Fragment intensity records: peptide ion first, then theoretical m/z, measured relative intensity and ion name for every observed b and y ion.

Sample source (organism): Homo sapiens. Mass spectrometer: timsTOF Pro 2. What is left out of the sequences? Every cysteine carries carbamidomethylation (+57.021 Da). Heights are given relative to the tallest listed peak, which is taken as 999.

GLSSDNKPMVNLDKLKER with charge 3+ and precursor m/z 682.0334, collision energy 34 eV
337.221 [475] [y(5)^2]
394.735 [660] [y(6)^2]
432.257 [480] [y(3)]
508.298 [508] [y(8)^2]
545.341 [770] [y(4)]
557.833 [420] [y(9)^2]
574.247 [235] [b(6)]
671.879 [442] [y(11)^2]
673.436 [470] [y(5)]
702.342 [388] [b(7)]
735.927 [677] [y(12)^2]
788.462 [420] [y(6)]
792.948 [109] [y(13)^2]
799.394 [349] [b(8)]
806.922 [551] [b(15)^2]
850.462 [49] [y(14)^2]
870.969 [442] [b(16)^2]
893.978 [999] [y(15)^2]
901.547 [306] [y(7)]
930.435 [257] [b(9)]
937.494 [442] [y(16)^2]
1015.589 [568] [y(8)]
1029.503 [284] [b(10)]
1114.658 [240] [y(9)]
1143.546 [366] [b(11)]
1245.698 [279] [y(10)]
1256.630 [229] [b(12)]
1342.751 [317] [y(11)]
1371.657 [279] [b(13)]

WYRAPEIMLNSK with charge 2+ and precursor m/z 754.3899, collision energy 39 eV
234.145 [999] [y(2)]
348.188 [613] [y(3)]
461.272 [515] [y(4)]
506.251 [507] [b(3)]
592.312 [431] [y(5)]
705.396 [522] [y(6)]
803.383 [507] [b(6)]
916.468 [235] [b(7)]
1047.508 [538] [b(8)]
1160.592 [454] [b(9)]
1274.635 [379] [b(10)]
1361.667 [424] [b(11)]

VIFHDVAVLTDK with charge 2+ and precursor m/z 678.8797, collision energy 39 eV
213.160 [396] [b(2)]
262.140 [391] [y(2)]
360.228 [307] [b(3)]
363.187 [508] [y(3)]
476.271 [173] [y(4)]
575.340 [402] [y(5)]
612.314 [329] [b(5)]
646.377 [285] [y(6)]
711.382 [273] [b(6)]
745.445 [363] [y(7)]
782.420 [435] [b(7)]
860.472 [318] [y(8)]
881.488 [179] [b(8)]
994.572 [324] [b(9)]
997.531 [999] [y(9)]
1144.600 [167] [y(10)]
1210.647 [246] [b(11)]